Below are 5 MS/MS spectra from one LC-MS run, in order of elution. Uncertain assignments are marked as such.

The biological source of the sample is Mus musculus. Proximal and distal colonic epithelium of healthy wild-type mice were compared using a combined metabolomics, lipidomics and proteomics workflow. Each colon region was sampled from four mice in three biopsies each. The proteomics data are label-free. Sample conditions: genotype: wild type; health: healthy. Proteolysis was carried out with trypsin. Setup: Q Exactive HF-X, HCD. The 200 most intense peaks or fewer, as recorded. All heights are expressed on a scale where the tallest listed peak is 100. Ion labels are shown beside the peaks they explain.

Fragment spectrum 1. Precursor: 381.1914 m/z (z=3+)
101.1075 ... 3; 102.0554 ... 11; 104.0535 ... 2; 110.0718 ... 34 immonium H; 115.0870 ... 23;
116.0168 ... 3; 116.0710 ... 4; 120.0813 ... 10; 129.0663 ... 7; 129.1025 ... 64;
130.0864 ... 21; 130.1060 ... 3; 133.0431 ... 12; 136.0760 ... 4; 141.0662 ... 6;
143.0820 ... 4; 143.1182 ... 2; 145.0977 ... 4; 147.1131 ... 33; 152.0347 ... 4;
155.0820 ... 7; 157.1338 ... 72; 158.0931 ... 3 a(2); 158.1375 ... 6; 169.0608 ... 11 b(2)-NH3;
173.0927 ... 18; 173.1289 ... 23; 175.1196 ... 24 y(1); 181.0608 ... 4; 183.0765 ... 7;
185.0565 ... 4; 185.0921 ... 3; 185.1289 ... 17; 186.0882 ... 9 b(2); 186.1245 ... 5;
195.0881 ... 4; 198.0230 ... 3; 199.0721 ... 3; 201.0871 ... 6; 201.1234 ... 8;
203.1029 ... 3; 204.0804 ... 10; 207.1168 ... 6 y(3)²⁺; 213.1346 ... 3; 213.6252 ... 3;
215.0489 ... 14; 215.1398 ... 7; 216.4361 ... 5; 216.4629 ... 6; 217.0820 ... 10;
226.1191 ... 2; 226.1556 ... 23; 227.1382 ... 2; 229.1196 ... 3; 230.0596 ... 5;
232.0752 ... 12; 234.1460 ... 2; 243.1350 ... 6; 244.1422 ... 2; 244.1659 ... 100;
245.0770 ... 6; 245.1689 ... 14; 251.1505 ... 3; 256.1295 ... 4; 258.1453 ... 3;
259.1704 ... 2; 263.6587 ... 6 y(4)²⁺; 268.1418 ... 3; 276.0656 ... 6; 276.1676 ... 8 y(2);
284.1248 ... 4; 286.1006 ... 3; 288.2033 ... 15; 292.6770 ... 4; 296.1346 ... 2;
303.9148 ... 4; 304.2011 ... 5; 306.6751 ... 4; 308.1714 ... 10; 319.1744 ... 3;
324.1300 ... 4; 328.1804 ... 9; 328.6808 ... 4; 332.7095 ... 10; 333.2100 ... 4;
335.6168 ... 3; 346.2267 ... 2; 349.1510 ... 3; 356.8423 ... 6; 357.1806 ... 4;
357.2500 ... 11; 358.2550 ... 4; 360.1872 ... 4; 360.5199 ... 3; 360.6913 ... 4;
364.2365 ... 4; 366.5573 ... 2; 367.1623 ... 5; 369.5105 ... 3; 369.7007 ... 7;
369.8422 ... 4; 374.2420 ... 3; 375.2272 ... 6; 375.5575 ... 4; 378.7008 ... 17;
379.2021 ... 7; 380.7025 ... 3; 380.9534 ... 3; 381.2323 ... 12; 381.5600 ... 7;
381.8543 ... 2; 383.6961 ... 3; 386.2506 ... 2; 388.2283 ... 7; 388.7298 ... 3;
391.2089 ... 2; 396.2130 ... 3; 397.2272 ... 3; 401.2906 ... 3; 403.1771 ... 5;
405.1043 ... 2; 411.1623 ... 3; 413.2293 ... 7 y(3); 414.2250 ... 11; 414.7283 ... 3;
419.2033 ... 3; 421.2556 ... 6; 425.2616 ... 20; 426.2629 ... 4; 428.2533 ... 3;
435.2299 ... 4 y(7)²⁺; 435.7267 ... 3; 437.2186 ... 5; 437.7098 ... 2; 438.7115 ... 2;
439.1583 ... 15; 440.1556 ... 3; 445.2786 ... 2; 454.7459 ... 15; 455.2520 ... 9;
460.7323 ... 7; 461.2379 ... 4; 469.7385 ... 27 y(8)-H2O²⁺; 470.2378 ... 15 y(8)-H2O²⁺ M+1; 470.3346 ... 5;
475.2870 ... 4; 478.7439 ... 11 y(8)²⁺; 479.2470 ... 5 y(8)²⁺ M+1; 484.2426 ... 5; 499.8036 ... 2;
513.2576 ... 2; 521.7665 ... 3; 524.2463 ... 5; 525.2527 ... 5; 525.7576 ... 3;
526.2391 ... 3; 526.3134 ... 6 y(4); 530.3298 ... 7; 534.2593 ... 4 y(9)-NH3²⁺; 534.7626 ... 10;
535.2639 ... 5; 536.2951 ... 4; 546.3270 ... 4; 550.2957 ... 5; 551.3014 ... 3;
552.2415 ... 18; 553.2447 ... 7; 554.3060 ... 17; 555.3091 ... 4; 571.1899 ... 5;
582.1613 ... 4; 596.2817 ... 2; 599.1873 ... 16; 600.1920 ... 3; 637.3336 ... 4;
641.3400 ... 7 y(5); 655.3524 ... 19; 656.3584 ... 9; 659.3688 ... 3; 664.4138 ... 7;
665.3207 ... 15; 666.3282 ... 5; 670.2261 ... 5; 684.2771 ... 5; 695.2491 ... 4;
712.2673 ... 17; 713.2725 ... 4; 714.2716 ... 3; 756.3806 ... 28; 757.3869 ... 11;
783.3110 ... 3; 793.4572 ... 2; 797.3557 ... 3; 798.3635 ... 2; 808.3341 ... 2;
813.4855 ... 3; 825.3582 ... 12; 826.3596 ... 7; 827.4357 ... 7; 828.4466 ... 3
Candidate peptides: {"GQSLDDLHTR": "probable"}
Stretches of unproven order: G1-Q2, L4-D5
Probable second peptide in the scan: AC(cam)DEGHIIPK (3+, m/z 380.52): y(1) 147.1131, b(2) 232.0752, y(2) 244.1659, y(3) 357.2500, y(4) 470.3346, y(6) 664.4138, b(6) 670.2261, b(7) 783.3110, y(7) 793.4572

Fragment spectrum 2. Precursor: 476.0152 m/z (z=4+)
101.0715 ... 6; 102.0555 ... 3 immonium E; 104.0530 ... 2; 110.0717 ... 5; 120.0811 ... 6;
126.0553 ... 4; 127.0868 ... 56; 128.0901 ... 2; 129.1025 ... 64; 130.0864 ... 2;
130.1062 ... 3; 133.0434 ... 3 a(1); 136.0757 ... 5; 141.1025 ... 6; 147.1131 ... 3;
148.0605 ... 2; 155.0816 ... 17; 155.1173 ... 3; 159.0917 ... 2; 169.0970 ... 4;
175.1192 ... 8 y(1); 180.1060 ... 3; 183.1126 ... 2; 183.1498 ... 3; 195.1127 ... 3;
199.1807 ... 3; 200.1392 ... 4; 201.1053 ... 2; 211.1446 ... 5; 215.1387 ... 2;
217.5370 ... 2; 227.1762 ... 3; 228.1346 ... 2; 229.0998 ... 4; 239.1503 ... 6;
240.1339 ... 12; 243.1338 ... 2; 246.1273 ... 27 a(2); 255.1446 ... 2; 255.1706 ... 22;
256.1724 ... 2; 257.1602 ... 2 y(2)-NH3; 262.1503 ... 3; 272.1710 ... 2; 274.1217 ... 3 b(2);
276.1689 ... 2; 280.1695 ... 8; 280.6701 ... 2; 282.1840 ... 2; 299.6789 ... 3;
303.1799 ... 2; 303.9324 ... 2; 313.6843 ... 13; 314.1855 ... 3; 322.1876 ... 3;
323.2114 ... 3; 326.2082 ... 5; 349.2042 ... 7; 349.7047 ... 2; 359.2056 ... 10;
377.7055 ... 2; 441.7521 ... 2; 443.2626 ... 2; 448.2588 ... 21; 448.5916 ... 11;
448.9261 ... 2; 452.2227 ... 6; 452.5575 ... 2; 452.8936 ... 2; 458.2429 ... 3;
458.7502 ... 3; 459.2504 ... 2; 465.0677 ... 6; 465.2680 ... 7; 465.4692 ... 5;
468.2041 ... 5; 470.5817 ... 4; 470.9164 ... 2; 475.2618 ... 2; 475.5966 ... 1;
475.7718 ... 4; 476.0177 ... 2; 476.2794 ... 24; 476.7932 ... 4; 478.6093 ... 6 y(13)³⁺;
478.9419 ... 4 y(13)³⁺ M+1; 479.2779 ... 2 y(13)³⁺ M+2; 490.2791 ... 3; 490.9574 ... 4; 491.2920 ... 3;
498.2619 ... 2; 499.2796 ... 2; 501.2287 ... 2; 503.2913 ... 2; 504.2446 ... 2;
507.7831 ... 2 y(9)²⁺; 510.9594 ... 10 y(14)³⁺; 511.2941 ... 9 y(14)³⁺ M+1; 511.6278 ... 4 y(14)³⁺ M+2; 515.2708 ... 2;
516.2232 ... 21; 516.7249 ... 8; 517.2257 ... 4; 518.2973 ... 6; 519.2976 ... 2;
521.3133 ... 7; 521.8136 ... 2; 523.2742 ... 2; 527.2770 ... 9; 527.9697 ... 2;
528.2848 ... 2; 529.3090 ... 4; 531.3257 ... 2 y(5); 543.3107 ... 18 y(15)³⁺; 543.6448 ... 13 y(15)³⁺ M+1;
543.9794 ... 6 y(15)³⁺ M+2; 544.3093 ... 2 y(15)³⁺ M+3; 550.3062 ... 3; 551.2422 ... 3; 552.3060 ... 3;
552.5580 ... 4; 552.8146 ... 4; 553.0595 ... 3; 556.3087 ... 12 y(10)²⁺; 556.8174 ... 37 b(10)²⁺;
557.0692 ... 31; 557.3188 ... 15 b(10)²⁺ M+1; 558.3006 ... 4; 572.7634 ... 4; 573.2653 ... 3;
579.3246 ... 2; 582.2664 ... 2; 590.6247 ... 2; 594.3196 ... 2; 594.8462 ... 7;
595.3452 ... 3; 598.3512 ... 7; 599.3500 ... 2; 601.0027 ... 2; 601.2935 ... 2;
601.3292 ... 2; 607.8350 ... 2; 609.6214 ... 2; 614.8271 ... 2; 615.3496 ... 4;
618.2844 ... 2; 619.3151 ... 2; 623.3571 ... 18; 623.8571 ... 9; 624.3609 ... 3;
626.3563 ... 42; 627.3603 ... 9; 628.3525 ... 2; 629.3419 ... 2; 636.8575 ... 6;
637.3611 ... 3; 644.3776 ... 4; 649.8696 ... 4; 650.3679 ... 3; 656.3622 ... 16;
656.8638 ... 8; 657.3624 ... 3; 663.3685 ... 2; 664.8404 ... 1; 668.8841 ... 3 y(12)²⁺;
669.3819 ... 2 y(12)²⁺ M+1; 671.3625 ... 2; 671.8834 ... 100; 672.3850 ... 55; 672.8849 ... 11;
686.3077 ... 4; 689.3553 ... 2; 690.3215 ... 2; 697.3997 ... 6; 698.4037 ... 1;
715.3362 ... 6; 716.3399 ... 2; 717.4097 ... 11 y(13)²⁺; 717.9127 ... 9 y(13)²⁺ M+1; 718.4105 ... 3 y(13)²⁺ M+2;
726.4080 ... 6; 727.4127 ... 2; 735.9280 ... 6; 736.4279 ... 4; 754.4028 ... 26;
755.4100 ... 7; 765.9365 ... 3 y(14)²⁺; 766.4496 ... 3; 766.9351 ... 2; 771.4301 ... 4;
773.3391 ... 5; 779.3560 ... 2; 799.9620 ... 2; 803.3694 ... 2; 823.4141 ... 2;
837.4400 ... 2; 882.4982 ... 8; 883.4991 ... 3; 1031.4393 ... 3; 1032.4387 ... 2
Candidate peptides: {"C(cam)LPPPPKPPKEESGLVR": "probable"}
Stretches of unproven order: C1-L2, P6-K7, P9-K10, S13-V16

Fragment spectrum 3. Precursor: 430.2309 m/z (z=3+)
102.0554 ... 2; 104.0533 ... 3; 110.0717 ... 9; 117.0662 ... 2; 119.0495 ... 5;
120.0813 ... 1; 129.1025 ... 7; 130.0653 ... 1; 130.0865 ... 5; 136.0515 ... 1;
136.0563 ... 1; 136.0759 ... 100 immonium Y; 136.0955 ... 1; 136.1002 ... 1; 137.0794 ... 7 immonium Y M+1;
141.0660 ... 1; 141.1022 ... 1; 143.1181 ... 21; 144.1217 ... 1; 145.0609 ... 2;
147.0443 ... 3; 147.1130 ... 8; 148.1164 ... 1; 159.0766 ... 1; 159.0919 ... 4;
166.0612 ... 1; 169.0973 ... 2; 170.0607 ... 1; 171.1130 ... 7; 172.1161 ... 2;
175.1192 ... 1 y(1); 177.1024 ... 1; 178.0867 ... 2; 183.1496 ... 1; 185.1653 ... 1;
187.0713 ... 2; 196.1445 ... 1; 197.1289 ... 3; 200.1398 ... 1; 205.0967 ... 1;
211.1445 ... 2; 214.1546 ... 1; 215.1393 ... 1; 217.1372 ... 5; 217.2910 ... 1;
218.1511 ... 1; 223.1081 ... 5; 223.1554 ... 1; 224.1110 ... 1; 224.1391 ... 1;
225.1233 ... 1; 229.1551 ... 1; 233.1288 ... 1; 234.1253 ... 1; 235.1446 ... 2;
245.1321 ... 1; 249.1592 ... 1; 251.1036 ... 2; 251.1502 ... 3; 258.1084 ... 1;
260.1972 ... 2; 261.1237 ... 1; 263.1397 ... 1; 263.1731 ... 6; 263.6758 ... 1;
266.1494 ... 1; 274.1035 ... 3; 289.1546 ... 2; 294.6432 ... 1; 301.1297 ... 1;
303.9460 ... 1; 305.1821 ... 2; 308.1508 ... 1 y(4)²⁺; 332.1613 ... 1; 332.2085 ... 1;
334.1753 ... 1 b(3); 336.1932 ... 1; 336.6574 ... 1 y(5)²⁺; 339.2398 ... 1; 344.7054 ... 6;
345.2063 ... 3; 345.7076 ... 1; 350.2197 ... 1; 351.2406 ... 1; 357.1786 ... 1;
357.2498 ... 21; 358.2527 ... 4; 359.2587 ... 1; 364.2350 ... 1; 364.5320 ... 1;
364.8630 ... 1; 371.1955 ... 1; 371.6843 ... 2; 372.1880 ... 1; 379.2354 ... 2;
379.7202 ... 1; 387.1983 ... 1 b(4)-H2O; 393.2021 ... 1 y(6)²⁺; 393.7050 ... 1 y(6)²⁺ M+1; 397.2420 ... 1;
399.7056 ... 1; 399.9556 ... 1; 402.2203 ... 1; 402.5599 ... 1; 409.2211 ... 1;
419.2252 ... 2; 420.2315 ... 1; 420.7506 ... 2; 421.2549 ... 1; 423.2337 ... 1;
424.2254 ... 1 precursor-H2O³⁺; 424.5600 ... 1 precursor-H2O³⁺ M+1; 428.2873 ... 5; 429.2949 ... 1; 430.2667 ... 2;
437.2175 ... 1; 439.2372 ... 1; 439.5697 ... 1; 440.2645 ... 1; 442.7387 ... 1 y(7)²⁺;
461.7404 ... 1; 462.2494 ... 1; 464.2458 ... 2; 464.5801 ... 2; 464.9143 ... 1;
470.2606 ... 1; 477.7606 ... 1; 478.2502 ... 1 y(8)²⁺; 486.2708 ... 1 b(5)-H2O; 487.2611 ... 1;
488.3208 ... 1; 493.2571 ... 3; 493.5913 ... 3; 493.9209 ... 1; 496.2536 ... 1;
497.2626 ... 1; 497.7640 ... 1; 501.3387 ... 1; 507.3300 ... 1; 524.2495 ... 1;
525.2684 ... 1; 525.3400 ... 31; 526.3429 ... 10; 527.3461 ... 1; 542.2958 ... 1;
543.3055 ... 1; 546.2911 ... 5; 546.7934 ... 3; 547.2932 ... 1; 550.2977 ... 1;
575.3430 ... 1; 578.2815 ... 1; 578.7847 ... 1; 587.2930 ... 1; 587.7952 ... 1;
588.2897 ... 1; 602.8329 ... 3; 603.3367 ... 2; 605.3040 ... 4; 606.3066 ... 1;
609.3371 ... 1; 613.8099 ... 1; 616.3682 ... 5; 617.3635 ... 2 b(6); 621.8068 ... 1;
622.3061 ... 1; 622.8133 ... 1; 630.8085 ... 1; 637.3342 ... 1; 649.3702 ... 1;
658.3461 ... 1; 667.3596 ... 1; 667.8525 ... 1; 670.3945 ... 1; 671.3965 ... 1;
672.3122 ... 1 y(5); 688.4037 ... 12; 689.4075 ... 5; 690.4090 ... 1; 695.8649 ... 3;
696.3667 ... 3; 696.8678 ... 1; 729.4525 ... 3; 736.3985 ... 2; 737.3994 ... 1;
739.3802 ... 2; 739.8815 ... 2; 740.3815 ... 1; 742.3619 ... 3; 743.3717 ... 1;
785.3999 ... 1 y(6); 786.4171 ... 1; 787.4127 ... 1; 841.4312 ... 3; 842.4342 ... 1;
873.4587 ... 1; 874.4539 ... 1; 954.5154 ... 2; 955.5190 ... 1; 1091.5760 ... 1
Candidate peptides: {"YAVAVLGYYNR": "unlikely", "NDVTELENLIK isolated at M+1": "unlikely"}

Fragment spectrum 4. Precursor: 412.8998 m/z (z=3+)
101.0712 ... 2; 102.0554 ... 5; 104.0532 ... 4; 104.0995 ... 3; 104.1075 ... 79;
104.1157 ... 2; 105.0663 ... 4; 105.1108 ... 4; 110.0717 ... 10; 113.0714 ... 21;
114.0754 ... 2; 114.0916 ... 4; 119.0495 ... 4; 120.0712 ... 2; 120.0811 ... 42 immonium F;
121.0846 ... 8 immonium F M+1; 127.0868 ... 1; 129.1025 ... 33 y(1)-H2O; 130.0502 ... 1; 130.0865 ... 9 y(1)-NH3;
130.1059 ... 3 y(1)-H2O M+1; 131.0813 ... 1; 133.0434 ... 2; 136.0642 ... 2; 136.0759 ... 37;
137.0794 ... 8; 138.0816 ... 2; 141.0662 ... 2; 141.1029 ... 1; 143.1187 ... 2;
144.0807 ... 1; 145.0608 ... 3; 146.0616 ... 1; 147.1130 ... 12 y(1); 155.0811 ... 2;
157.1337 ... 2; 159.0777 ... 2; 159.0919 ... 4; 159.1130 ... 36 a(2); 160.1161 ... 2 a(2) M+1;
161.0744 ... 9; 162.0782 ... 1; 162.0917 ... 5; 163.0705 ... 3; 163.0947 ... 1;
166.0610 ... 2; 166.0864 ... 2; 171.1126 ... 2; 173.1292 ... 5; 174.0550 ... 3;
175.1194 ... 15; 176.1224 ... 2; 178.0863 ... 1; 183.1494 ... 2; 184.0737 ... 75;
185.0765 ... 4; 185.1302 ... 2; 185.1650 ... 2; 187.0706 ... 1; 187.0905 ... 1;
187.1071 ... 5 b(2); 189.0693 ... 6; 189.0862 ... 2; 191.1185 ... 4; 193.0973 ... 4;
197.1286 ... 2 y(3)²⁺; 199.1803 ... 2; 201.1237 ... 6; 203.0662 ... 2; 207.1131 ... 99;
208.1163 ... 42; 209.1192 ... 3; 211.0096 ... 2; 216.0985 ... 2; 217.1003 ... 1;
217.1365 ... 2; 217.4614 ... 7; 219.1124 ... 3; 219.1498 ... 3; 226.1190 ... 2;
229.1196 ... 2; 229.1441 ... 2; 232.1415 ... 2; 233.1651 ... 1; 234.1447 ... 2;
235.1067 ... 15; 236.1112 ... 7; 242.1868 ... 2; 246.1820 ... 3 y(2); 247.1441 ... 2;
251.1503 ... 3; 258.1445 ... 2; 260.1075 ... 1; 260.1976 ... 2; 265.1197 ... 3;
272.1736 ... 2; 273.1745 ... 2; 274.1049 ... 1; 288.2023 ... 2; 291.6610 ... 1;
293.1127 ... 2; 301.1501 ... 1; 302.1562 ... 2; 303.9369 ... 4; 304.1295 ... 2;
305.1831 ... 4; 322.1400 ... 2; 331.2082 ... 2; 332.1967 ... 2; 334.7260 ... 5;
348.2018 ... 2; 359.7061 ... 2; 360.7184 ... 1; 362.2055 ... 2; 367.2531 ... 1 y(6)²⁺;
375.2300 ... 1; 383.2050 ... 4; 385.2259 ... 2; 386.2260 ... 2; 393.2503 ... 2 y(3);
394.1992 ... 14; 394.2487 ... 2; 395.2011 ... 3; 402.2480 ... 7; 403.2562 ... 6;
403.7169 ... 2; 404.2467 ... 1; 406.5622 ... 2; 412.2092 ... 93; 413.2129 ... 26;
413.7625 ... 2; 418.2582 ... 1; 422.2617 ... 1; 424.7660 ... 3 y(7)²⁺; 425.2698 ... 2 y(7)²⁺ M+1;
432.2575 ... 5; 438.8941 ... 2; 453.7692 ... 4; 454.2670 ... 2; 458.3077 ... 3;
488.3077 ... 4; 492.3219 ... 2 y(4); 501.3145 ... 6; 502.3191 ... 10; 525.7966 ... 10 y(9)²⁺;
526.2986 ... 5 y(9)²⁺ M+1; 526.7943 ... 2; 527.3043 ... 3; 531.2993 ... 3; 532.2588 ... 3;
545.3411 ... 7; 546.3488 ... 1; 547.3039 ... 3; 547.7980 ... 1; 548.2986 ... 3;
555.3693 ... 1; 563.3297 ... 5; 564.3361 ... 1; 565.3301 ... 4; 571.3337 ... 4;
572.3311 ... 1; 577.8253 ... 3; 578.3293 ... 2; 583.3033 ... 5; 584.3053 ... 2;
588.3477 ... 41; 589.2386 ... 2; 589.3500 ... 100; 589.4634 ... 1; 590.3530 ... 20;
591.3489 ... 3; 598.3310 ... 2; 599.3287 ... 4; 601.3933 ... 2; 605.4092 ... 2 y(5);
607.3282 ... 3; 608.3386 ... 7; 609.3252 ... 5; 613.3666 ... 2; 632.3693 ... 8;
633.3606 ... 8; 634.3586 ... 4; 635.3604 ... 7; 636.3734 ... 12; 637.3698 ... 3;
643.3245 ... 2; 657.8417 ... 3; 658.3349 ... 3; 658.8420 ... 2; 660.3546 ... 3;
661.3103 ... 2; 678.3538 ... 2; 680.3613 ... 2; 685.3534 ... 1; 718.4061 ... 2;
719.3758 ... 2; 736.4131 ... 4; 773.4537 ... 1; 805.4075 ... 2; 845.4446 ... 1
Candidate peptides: {"SVSDDKLVFVK": "probable"}
Stretches of unproven order: S1-V2, S3-D4

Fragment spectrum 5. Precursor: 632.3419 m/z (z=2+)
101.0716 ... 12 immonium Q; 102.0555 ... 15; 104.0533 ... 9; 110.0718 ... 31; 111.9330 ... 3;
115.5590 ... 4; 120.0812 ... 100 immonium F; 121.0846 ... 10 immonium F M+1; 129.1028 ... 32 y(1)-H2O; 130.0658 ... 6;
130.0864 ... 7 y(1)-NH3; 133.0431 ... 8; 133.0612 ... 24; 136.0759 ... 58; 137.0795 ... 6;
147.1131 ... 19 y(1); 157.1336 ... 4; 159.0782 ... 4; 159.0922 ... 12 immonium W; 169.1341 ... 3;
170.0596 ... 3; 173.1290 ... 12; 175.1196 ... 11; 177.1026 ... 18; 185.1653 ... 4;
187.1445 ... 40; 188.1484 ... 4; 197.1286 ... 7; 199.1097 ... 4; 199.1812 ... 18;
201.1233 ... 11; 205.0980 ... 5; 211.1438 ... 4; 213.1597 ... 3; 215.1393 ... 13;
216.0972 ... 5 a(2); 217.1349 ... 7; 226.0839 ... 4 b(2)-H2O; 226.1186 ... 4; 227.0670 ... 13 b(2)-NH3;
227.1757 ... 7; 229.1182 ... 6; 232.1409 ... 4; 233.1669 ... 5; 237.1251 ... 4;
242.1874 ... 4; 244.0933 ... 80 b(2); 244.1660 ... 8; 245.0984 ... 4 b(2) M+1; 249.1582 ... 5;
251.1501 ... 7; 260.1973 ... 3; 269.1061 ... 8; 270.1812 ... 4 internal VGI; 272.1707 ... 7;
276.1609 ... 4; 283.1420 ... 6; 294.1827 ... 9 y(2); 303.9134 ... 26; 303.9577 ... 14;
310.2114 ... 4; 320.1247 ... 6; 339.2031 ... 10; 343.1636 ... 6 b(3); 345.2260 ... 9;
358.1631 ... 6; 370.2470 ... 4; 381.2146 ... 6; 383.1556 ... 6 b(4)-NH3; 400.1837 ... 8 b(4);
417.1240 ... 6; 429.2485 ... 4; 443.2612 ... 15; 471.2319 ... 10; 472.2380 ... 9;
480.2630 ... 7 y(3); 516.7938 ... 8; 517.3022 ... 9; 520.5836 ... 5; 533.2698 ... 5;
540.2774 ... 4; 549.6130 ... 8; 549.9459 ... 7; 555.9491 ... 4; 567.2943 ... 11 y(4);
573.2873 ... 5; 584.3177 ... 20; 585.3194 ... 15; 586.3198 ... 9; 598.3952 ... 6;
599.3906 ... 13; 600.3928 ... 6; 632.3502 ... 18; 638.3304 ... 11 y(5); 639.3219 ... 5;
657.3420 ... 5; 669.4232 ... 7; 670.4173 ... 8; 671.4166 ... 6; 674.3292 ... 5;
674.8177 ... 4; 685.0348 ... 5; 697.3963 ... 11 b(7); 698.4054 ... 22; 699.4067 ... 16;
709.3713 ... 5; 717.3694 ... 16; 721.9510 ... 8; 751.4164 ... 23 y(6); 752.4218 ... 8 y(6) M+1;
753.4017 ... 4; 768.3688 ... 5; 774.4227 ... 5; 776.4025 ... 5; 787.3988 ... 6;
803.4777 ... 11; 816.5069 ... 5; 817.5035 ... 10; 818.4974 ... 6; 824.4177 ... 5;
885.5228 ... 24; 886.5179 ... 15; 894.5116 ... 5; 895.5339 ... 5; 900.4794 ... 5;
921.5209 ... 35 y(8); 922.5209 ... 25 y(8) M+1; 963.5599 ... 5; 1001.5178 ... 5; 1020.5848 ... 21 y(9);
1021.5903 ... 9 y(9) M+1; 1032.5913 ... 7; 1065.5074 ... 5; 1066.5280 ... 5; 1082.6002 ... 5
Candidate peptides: {"DQVGILASWFK": "confident"}
Stretches of unproven order: D1-Q2